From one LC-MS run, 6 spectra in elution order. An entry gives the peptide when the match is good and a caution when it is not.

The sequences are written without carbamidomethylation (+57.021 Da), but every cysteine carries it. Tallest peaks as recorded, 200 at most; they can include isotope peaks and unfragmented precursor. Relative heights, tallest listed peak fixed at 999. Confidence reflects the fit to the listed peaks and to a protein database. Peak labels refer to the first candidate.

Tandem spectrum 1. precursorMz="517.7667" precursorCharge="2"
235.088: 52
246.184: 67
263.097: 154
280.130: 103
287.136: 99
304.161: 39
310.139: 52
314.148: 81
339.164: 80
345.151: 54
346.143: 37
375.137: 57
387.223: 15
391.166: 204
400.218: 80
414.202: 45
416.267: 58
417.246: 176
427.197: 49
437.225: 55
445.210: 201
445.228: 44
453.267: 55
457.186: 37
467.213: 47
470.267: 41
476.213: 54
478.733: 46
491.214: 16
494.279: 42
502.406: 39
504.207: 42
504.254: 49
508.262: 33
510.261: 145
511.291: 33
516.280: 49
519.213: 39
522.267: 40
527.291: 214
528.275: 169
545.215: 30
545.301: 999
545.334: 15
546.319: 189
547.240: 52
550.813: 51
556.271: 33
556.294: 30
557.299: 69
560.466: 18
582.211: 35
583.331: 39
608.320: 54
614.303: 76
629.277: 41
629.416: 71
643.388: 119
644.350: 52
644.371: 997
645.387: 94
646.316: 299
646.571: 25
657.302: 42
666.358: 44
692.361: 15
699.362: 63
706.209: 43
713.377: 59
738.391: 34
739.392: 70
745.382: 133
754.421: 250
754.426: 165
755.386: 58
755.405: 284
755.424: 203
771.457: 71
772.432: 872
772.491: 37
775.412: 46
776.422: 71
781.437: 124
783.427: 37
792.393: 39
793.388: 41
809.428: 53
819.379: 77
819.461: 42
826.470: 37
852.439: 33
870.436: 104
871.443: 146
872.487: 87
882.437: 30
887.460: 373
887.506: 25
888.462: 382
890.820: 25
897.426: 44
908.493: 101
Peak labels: 304.161 [y2], 417.246 [y3], 545.301 [y4], 644.371 [y5], 772.432 [y6], 887.460 [y7], 263.097 [b2], 391.166 [b3], 287.136 [y2-NH3], 400.218 [y3-NH3], 527.291 [y4-H2O], 528.275 [y4-NH3], 755.405 [y6-NH3], 870.436 [y7-NH3], 888.462 [y7 13C]
Peptide: FDQVQLQ[Deamidated]R, 99%

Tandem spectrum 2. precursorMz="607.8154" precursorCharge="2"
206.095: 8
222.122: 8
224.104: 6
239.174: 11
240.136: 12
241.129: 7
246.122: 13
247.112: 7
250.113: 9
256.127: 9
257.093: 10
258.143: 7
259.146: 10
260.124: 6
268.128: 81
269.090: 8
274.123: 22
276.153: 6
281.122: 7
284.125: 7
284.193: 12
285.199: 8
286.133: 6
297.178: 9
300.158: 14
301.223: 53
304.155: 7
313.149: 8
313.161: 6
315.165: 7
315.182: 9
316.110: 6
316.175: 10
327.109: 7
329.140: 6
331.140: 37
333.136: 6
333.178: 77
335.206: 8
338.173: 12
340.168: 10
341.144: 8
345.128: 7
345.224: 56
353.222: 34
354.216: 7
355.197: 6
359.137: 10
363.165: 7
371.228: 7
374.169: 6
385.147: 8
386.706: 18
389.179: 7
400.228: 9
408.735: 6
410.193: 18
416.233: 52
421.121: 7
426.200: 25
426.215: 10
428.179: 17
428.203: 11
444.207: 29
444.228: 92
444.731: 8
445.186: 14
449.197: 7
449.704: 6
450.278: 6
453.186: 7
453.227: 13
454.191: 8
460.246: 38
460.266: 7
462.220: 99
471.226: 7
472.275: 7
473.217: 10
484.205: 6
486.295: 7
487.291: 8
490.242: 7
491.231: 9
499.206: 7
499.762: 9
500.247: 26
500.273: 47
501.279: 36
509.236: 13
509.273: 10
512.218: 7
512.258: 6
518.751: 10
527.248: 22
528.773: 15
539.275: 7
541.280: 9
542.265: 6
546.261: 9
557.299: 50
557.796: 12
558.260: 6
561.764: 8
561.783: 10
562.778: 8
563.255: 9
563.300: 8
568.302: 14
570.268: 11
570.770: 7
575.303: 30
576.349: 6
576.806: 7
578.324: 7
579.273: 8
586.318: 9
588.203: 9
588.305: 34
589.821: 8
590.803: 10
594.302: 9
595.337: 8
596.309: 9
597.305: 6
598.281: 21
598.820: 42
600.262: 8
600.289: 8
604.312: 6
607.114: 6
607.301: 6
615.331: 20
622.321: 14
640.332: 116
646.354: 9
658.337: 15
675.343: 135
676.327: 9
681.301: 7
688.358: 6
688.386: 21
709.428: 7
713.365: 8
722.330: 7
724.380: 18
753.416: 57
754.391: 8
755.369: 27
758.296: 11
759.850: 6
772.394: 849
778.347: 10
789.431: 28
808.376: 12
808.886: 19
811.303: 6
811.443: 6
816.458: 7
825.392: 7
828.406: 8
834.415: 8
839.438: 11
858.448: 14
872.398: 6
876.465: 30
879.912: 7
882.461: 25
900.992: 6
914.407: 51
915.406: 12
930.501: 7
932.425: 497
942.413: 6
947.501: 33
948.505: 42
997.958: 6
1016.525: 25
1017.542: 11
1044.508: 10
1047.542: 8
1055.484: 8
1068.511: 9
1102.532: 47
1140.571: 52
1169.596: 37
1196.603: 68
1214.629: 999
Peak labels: 276.153 [y2], 333.178 [y3], 462.220 [y4], 575.303 [y5], 688.386 [y6], 789.431 [y7], 876.465 [y8], 947.501 [y9], 1016.525 [y10], 557.299 [y11^2+], 268.128 [b3], 426.200 [b5], 527.248 [b6], 640.332 [b7], 753.416 [b8], 882.461 [b9], 1068.511 [b11], 258.143 [y2-H2O], 315.165 [y3-H2O], 444.207 [y4-H2O], 445.186 [y4-NH3], 386.706 [y7-NH3^2+], 858.448 [y8-H2O], 499.762 [y10-H2O^2+], 500.247 [y10-NH3^2+], 509.236 [b6-H2O], 622.321 [b7-H2O], 240.136 [a3], 598.820 [p-H2O^2+], 1214.629 [p], 260.124 [internal AST], 300.158 [internal IEG], 557.796 [y11^2+ 13C]
Peptide: TPS[Dehydrated]ASTLIEGEK, 70%; else T[Dehydrated]PSASTLIEGEK, 15%
The fragments leave the site open.

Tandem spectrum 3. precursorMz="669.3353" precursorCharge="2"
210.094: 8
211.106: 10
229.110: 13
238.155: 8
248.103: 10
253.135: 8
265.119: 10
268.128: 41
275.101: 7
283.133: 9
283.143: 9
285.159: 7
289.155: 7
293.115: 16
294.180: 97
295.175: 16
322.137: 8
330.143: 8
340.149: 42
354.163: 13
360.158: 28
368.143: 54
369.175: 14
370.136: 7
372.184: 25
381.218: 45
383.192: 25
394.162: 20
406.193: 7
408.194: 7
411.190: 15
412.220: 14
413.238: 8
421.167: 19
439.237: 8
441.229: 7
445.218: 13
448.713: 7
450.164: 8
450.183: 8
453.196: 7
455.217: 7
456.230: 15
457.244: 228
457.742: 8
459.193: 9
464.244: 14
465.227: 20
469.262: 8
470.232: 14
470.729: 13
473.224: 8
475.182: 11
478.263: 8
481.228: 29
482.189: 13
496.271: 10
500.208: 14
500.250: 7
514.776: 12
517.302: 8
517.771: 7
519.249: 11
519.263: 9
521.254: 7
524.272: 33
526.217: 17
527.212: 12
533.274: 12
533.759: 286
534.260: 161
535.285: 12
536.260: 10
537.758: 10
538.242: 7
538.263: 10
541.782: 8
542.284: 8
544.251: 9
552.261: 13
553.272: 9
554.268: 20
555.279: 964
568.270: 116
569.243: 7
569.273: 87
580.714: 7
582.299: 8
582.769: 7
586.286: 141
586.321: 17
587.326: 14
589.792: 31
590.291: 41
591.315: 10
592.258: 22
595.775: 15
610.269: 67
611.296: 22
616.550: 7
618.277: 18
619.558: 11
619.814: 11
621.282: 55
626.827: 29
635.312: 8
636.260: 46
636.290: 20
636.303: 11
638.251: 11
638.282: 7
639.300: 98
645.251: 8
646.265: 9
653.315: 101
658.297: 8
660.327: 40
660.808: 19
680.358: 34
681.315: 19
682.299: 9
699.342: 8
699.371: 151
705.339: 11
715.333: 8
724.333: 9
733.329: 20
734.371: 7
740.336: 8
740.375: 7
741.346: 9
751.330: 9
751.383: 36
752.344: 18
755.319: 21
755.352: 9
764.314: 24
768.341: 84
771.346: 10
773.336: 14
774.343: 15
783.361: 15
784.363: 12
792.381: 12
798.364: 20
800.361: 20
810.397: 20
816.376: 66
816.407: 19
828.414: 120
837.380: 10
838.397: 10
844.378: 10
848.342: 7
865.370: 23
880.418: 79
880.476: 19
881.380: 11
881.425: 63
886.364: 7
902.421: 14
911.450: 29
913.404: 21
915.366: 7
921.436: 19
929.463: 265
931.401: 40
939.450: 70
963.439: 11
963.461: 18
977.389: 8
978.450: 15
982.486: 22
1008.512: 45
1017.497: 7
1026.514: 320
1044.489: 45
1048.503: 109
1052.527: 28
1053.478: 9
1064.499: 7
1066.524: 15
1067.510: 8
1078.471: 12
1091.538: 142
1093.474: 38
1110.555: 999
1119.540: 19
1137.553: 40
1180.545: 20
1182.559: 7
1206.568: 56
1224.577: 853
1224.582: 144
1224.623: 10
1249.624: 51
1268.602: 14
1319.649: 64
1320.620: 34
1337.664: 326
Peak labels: 294.180 [y2], 457.244 [y3], 586.286 [y4], 699.371 [y5], 828.414 [y6], 929.463 [y7], 1026.514 [y8], 555.279 [y9^2+], 1224.577 [y10], 639.300 [b6], 1044.489 [b9], 439.237 [y3-H2O], 568.270 [y4-H2O], 810.397 [y6-H2O], 406.193 [y6-NH3^2+], 911.450 [y7-H2O], 456.230 [y7-H2O^2+], 1008.512 [y8-H2O], 1091.538 [y9-H2O], 1206.568 [y10-H2O], 211.106 [b2-H2O], 621.282 [b6-H2O], 734.371 [b7-H2O], 660.327 [p-H2O^2+], 1337.664 [p], 265.119 [internal EY-CO], 275.101 [internal EY-H2O], 293.115 [internal EY], 411.190 [internal T[Dehydrated]PTE], 473.224 [internal TELE], 569.273 [y4-H2O 13C]
Peptide: IDT[Dehydrated]PTELEYFK, 90%

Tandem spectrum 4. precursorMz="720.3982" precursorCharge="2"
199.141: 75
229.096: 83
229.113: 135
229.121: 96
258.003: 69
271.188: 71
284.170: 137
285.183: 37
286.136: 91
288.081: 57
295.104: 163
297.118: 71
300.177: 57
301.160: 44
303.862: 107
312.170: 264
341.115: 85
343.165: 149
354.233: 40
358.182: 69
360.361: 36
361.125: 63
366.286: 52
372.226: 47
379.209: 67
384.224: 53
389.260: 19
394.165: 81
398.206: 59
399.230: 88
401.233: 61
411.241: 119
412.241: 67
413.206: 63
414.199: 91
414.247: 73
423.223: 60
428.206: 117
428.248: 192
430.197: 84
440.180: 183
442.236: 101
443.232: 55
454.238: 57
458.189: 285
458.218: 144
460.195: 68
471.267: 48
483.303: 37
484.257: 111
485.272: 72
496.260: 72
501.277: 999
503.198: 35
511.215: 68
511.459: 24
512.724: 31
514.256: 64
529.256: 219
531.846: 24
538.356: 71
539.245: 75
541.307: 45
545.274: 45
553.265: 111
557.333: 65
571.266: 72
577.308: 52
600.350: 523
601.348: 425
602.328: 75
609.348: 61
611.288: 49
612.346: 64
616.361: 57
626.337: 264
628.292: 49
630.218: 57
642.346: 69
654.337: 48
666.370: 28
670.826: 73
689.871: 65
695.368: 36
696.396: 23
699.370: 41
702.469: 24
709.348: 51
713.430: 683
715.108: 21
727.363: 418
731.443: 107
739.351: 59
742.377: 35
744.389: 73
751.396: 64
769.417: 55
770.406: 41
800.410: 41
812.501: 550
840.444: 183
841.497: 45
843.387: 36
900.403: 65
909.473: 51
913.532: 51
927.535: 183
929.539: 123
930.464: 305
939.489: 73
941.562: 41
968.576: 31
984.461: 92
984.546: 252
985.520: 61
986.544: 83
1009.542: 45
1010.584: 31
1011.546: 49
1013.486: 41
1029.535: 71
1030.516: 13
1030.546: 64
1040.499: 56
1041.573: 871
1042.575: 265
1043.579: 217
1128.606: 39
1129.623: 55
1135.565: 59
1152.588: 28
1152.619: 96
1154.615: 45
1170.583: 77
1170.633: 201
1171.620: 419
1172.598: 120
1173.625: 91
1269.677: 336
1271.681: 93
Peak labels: 301.160 [y3], 414.247 [y4], 501.277 [y5], 600.350 [y6], 713.430 [y7], 812.501 [y8], 927.535 [y9], 984.546 [y10], 1041.573 [y11], 1170.633 [y12], 1269.677 [y13], 399.230 [b4], 628.292 [b7], 727.363 [b8], 840.444 [b9], 484.257 [y5-NH3], 696.396 [y7-NH3], 1152.619 [y12-H2O], 577.308 [y12-NH3^2+], 626.337 [y13-H2O^2+], 709.348 [b8-H2O], 699.370 [a8], 601.348 [y6 13C], 1042.575 [y11 13C], 1043.579 [y11 13C2]
Peptide: AVVEGGDVLVSLGS[Dehydrated]R, 80%; else AVVEGGDVLVS[Dehydrated]LGSR, 5%
The fragments leave the site open.

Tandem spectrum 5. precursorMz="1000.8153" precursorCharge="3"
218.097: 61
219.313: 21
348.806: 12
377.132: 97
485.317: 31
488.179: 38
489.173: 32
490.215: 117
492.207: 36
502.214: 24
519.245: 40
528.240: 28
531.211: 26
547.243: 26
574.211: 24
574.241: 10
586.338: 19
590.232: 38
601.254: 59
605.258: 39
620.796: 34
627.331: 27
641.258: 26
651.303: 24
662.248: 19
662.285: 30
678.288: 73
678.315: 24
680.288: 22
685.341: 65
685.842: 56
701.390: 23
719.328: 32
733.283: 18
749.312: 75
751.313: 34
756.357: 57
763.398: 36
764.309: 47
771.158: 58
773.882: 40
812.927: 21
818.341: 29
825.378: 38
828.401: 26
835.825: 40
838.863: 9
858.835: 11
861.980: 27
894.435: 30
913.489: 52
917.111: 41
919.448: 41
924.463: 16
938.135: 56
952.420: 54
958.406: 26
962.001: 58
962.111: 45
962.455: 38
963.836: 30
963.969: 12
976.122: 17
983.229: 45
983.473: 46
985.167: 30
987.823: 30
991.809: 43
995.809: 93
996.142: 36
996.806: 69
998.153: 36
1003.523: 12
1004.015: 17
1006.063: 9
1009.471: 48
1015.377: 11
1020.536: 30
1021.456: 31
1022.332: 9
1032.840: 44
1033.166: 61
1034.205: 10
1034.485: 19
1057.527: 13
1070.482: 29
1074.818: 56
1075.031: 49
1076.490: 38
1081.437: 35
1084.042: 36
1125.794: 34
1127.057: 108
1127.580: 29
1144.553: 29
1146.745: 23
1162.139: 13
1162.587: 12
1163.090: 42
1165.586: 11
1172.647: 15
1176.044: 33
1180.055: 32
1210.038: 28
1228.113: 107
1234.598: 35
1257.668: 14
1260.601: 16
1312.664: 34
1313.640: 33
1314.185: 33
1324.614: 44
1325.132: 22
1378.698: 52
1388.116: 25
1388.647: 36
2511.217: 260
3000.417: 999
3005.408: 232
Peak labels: 485.317 [y4], 701.390 [y6], 685.341 [y12^2+], 763.398 [y14^2+], 812.927 [y15^2+], 2511.217 [y24], 1312.664 [y25^2+], 377.132 [b3], 490.215 [b4], 547.243 [b5], 678.288 [b6], 749.312 [b7], 894.435 [b17^2+], 983.473 [y9-H2O], 818.341 [b8-H2O], 218.097 [a2], 519.245 [a5], 685.842 [y12^2+ 13C]
Peptide: NMMLGMASQDPSLVGVRPN[Deamidated]GQDDTPQLK, 70%; else NMMLGMASQDPSLVGVRPNGQ[Deamidated]DDTPQLK, 10%
The fragments leave the site open.

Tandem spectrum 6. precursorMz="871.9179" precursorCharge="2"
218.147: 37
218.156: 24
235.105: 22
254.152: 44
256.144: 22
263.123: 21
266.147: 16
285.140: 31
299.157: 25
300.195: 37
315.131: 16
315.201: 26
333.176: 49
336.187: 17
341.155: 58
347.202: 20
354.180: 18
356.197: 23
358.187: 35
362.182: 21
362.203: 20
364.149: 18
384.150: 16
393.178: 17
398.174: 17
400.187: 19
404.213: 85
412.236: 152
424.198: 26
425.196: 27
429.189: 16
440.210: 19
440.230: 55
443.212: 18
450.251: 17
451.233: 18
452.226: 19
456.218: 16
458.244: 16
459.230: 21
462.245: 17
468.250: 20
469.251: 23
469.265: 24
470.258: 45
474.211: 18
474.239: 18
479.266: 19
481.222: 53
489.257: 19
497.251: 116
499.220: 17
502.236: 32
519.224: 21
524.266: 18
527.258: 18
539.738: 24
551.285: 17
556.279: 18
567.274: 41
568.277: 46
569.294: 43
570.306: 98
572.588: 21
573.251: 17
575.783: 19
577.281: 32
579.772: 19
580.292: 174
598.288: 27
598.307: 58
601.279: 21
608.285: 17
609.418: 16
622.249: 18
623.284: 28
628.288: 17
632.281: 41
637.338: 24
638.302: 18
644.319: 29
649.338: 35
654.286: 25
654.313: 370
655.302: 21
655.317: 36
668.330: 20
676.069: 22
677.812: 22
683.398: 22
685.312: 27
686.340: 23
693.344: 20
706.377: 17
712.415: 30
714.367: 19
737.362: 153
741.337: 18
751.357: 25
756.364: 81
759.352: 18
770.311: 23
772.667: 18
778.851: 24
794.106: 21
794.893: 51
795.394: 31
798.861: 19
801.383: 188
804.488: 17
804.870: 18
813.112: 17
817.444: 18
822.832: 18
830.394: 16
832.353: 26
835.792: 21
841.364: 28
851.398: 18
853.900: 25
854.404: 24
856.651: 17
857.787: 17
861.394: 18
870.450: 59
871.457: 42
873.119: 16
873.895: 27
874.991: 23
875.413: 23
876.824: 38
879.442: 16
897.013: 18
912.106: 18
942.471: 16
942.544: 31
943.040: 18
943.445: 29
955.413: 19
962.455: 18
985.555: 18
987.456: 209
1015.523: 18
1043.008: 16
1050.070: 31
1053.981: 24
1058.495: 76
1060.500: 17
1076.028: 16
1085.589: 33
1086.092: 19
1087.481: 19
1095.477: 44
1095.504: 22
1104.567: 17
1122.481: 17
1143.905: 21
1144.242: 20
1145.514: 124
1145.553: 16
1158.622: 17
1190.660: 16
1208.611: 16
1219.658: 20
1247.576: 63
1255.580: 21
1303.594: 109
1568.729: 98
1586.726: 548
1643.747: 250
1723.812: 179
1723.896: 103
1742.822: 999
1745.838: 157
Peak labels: 218.147 [y2], 333.176 [y3], 404.213 [y4], 567.274 [y5], 654.313 [y6], 801.383 [y7], 987.456 [y8], 1058.495 [y9], 1145.514 [y10], 1303.594 [y12], 1586.726 [y14], 1643.747 [y15], 254.152 [b3], 440.230 [b4], 497.251 [b5], 598.307 [b6], 756.364 [b8], 1568.729 [y14-H2O], 580.292 [b6-H2O], 412.236 [a4], 570.306 [a6], 1742.822 [p], 235.105 [internal FS], 655.317 [y6 13C]
Peptide: VGPWGTSAWFSYAN[Deamidated]AK, 98%

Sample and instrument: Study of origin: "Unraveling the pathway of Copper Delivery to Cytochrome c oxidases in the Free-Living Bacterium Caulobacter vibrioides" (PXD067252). The sample is from Caulobacter vibrioides NA1000. The digesting enzyme was trypsin. Instrument of acquisition: timsTOF Pro.